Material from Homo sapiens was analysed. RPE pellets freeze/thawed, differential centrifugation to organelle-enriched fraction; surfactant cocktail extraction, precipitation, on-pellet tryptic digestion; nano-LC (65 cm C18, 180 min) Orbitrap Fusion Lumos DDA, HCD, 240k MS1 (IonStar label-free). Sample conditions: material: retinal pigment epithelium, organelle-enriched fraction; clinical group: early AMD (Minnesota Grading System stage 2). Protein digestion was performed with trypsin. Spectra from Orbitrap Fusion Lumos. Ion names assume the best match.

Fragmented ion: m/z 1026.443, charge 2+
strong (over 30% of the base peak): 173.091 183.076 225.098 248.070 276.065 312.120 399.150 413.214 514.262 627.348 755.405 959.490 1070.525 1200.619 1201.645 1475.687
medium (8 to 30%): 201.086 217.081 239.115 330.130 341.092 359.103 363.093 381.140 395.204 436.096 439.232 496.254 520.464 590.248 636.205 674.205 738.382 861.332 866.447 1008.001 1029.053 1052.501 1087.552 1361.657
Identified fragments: 959.490 y9+, 413.214 y4+, 514.262 y5+, 1070.525 y10-NH3+, 183.076 b2-H2O+, 312.120 b3-H2O+, 1475.687 y13+, 399.150 b4-H2O+, 225.098 internal-HS, 248.070 internal-SC(+57.02), 276.065 internal-C(+57.02)D, 173.091 a2+, 755.405 y7+, 627.348 y6+, 1200.619 y11+, 674.205 b6-H2O+, 201.086 b2+, 738.382 y7-NH3+, 330.130 b3+, 239.115 internal-TH, 1087.552 y10+, 496.254 y5-H2O+, 217.081 internal-ES, 395.204 y4-H2O+, 436.096 internal-C(+57.02)DC(+57.02), 439.232 internal-LTHS
Peptide: EAESC(+57.02)DC(+57.02)LQGFQLTHSLG
P(correct): 99%
Elemental formula: C84H130N24O32S2
Share of listed intensity explained: 75%